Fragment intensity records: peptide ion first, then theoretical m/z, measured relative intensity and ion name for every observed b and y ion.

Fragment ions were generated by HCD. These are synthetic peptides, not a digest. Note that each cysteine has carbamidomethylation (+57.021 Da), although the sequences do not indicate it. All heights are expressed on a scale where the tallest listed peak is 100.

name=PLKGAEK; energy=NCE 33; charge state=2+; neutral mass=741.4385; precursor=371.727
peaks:
147.113 (41.0%) "y1"
211.144 (18.0%) "b2"
266.658 (2.0%) "y5^2+"
276.155 (15.0%) "y2"
323.200 (2.0%) "y6^2+"
339.239 (4.0%) "b3"
347.193 (13.0%) "y3"
396.261 (4.0%) "b4"
404.214 (100.0%) "y4"
467.298 (5.0%) "b5"
532.309 (92.0%) "y5"
596.340 (5.0%) "b6"
645.393 (68.0%) "y6"
$$$$

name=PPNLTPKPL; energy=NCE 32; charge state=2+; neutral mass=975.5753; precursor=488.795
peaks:
132.102 (2.0%) "y1"
195.113 (2.0%) "b2"
229.155 (100.0%) "y2"
309.156 (6.0%) "b3"
357.250 (2.0%) "y3"
374.721 (3.0%) "b7^2+"
422.240 (11.0%) "b4"
423.248 (11.0%) "b8^2+"
440.269 (11.0%) "y8^2+"
454.302 (8.0%) "y4"
523.287 (33.0%) "b5"
555.350 (3.0%) "y5"
668.434 (2.0%) "y6"
748.435 (30.0%) "b7"
782.477 (4.0%) "y7"
879.530 (6.0%) "y8"
$$$$

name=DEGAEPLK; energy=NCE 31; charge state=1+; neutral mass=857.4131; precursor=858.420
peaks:
147.113 (15.0%) "y1"
245.077 (4.0%) "b2"
260.197 (7.0%) "y2"
302.098 (14.0%) "b3"
357.250 (100.0%) "y3"
373.135 (15.0%) "b4"
486.292 (10.0%) "y4"
502.178 (9.0%) "b5"
614.351 (10.0%) "y6"
712.315 (4.0%) "b7"
743.393 (8.0%) "y7"
$$$$

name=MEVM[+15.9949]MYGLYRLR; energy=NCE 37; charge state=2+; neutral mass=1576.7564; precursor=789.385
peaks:
175.119 (61.0%) "y1"
261.090 (100.0%) "b2"
288.203 (9.0%) "y2"
360.159 (26.0%) "b3"
507.194 (10.0%) "b4"
536.292 (18.0%) "y8^2+"
607.367 (8.0%) "y4"
777.473 (18.0%) "y6"
940.536 (19.0%) "y7"
1071.577 (17.0%) "y8"
$$$$

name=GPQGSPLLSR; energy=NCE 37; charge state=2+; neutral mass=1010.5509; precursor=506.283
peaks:
155.081 (32.0%) "b2"
175.119 (15.0%) "y1"
262.151 (13.0%) "y2"
283.140 (8.0%) "b3"
293.190 (5.0%) "y5^2+"
340.162 (3.0%) "b4"
375.235 (11.0%) "y3"
427.194 (2.0%) "b5"
477.772 (5.0%) "y9^2+"
488.319 (7.0%) "y4"
585.372 (67.0%) "y5"
672.404 (23.0%) "y6"
729.425 (100.0%) "y7"
857.484 (41.0%) "y8"
$$$$

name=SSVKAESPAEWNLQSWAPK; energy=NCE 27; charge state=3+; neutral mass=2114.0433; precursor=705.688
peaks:
147.113 (12.0%) "y1"
175.071 (3.0%) "b2"
244.166 (100.0%) "y2"
274.140 (2.0%) "b3"
315.203 (51.0%) "y3"
393.703 (13.0%) "b8^2+"
402.235 (3.0%) "b4"
415.232 (7.0%) "y7^2+"
429.222 (6.0%) "b9^2+"
472.253 (2.0%) "y8^2+"
473.272 (7.0%) "b5"
493.743 (12.0%) "b10^2+"
501.282 (12.0%) "y4"
565.293 (9.0%) "y9^2+"
586.783 (9.0%) "b11^2+"
588.314 (43.0%) "y5"
602.314 (21.0%) "b6"
629.814 (2.0%) "y10^2+"
643.804 (14.0%) "b12^2+"
689.346 (48.0%) "b7"
700.346 (45.0%) "b13^2+"
713.859 (5.0%) "y12^2+"
716.373 (65.0%) "y6"
757.375 (2.0%) "y13^2+"
764.376 (3.0%) "b14^2+"
786.399 (3.0%) "b8"
807.892 (4.0%) "b15^2+"
829.457 (49.0%) "y7"
857.436 (34.0%) "b9"
936.450 (3.0%) "b17^2+"
943.500 (57.0%) "y8"
986.479 (88.0%) "b10"
1129.579 (26.0%) "y9"
1172.558 (8.0%) "b11"
1258.621 (7.0%) "y10"
1286.601 (7.0%) "b12"
1329.659 (2.0%) "y11"
1399.685 (3.0%) "b13"
$$$$

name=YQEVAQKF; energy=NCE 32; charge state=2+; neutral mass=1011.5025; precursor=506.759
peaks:
166.086 (20.0%) "y1"
292.129 (100.0%) "b2"
294.181 (98.0%) "y2"
421.172 (44.0%) "b3"
422.240 (20.0%) "y3"
493.277 (58.0%) "y4"
520.240 (9.0%) "b4"
592.345 (34.0%) "y5"
721.388 (95.0%) "y6"
849.446 (22.0%) "y7"
$$$$

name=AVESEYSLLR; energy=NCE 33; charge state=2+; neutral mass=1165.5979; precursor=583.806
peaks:
171.113 (75.0%) "b2"
175.119 (19.0%) "y1"
288.203 (14.0%) "y2"
300.155 (10.0%) "b3"
326.195 (2.0%) "y5^2+"
387.187 (3.0%) "b4"
401.287 (12.0%) "y3"
488.319 (38.0%) "y4"
651.382 (56.0%) "y5"
780.425 (23.0%) "y6"
867.457 (76.0%) "y7"
996.500 (100.0%) "y8"
$$$$